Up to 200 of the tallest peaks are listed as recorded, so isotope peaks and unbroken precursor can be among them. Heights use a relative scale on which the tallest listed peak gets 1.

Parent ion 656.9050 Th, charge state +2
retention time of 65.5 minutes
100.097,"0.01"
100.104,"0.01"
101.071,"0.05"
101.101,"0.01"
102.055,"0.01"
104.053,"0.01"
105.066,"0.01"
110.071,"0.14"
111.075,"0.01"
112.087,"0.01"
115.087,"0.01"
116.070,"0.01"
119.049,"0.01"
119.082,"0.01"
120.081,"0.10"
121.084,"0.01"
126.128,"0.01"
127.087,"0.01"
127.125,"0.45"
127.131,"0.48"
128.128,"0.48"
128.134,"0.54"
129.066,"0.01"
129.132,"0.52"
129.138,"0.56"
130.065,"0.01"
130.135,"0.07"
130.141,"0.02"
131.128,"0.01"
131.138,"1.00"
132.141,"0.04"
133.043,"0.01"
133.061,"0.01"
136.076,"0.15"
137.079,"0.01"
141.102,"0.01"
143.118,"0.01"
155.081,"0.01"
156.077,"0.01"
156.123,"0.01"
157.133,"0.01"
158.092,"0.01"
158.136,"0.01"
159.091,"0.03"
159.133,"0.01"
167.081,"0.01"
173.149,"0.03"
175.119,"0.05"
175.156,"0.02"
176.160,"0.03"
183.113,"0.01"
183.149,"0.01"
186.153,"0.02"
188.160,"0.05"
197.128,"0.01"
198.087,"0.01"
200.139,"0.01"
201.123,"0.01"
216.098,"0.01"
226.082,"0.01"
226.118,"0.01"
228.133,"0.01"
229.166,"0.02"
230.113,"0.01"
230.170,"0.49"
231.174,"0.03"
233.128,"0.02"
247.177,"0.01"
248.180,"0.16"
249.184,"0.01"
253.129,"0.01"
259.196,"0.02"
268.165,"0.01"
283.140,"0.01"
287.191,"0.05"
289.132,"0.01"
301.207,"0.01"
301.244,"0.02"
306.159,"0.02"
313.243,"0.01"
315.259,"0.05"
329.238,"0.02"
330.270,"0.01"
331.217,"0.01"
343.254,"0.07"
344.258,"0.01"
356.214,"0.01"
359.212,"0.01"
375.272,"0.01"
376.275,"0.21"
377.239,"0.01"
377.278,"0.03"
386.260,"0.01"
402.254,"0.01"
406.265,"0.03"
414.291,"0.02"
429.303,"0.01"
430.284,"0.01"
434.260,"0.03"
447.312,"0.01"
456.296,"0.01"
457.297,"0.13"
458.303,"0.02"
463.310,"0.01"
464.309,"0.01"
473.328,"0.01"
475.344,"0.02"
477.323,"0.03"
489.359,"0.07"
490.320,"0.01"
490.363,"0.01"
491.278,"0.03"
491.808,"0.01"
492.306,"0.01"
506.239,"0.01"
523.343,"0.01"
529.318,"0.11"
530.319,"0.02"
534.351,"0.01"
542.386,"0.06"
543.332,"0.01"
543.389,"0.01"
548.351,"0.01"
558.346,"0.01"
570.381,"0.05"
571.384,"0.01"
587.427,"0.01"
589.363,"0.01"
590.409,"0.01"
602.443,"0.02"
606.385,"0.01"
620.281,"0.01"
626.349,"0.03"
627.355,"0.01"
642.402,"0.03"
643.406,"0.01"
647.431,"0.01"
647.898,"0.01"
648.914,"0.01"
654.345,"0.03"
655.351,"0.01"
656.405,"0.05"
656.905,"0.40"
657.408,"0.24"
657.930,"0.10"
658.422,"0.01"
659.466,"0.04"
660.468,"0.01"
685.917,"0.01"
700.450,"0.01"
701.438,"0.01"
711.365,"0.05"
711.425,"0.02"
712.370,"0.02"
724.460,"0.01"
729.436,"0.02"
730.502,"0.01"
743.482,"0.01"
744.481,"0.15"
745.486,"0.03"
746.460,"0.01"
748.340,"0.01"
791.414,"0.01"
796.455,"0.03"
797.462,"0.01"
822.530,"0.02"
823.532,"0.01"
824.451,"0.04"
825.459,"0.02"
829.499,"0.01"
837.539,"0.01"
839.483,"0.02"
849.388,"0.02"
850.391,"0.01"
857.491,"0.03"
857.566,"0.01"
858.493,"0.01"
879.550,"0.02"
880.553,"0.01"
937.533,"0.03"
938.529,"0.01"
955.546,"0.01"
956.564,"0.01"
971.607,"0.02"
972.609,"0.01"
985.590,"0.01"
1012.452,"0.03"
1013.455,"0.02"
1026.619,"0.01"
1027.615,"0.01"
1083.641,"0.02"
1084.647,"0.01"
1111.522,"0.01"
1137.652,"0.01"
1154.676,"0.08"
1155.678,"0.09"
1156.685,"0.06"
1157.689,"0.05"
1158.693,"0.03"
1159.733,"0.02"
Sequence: [TMT6plex]-GFGYGILK[TMT6plex]
ID confidence: 99%
Modifications: a TMT 6/10/11-plex tag on the N-terminus and a TMT 6/10/11-plex tag on K8 | Error: -0.2 ppm | From protein: Non-selective voltage-gated ion channel VDAC3 (vdac3, A0A669BXU4) | Protein's organism: Oreochromis niloticus | Measured neutral mass: 1311.795 Da | Order taken from the database: none
Explained peaks:
120.081	F immonium
121.084	F immonium isotope
126.128	reporter
127.125	reporter
127.131	reporter
128.128	reporter
128.134	reporter
129.132	reporter
129.138	reporter
130.135	reporter
130.141	reporter
131.138	reporter
132.141	reporter isotope
136.076	Y immonium
137.079	Y immonium isotope
230.170	tag ion
231.174	tag ion isotope
259.196	a1+
287.191	b1+
376.275	y1+
377.278	y1+ isotope
406.265	a2+
434.260	b2+
489.359	y2+
490.363	y2+ isotope
491.278	b3+
602.443	y3+
626.349	a4+
627.355	a4+ isotope
647.898	p-H2O++
654.345	b4+
655.351	b4+ isotope
656.905	p++
657.408	p++ isotope
659.466	y4+
660.468	y4+ isotope
711.365	b5+
712.370	b5+ isotope
796.455	a6+
797.462	a6+ isotope
822.530	y5+
823.532	y5+ isotope
824.451	b6+
825.459	b6+ isotope
879.550	y6+
880.553	y6+ isotope
937.533	b7+
938.529	b7+ isotope
1026.619	y7+
1027.615	y7+ isotope

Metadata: Origin (species): Oreochromis niloticus niloticus. Sample details: fraction: 10. The peptides result from digestion with trypsin. Instrument = Q Exactive; fragmentation = HCD.